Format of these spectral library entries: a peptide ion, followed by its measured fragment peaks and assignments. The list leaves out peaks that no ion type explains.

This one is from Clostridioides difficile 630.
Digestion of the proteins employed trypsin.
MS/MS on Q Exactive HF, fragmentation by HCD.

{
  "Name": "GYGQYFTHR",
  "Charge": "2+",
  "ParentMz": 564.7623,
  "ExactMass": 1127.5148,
  "m_z": [101.071,110.072,120.081,136.076,158.092,175.119,186.088,193.097,221.092,278.114,312.179,349.150,413.227,417.207,417.700,454.722,560.294,706.329,723.358,834.391,851.417,891.408,908.439],
  "i": [50,68,190,718,53,354,169,999,294,71,124,54,297,63,94,51,453,66,707,64,124,139,592],
  "label": ["immonium Q","immonium H","immonium F","immonium Y","y1-NH3","y1","internal GQ","a2","b2","b3","y2","internal YGQ","y3","y6-H2O++","y6-NH3++","y7++","y4","y5-NH3","y5","y6-NH3","y6","y7-NH3","y7"]
}
Probability: 99%